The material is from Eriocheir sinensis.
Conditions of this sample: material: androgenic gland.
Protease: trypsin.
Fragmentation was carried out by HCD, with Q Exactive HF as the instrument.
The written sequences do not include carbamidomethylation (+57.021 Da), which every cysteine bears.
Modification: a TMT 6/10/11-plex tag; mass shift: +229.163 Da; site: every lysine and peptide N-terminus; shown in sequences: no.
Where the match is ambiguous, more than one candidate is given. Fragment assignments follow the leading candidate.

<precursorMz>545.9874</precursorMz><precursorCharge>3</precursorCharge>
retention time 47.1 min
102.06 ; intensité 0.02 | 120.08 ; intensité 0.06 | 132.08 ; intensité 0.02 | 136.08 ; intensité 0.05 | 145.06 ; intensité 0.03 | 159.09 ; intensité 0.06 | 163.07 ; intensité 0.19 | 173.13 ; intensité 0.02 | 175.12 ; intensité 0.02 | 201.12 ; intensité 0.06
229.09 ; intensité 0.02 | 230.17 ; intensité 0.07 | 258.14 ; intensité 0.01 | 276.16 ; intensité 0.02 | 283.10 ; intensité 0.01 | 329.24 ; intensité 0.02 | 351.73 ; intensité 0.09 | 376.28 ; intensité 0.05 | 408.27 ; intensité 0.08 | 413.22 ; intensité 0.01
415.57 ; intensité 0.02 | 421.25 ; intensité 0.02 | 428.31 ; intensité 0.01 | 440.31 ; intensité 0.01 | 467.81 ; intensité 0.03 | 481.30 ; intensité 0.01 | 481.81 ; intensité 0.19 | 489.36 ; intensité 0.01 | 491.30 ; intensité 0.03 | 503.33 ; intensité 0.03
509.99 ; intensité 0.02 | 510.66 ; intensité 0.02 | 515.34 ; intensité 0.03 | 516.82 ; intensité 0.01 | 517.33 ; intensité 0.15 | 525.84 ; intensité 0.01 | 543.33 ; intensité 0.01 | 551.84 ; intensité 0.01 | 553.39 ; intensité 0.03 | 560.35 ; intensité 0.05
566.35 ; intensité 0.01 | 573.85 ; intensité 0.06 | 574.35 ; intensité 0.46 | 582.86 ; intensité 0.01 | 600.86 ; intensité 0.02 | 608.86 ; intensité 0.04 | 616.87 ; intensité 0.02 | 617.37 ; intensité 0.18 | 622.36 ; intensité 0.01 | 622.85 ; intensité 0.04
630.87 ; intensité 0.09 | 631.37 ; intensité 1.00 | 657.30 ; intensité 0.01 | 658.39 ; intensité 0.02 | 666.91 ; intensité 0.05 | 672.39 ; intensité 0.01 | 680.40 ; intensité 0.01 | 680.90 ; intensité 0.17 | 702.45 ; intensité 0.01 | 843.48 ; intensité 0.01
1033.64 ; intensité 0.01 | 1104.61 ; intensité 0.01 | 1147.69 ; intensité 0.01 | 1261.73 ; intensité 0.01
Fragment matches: 163.07 y2 +SG; 276.16 y3 +L; 702.45 b2 +KD; 351.73 b2²⁺; 408.27 b3²⁺ +L; 481.81 b4²⁺ +F; 1033.64 b5 +A; 517.33 b5²⁺; 1147.69 b6 +N; 574.35 b6²⁺; 1261.73 b7 +N; 631.37 b7²⁺; 680.90 b8²⁺ +V; 145.06 y2-H2O; 258.14 y3-H2O; 622.36 b7-H2O²⁺; 622.85 b7-NH3²⁺; 672.39 b8-NH3²⁺; 173.13 internal LS-CO; 201.12 internal LS; 229.09 internal NN; 120.08 immonium F; 230.17 intact tag
ID: KDLFANNVLSG (99%)
Formula: C68[13C]8H124N16[15N]2O21
Backbone bonds with an ion: 8 of 10
Observed mass: 1634.940 Da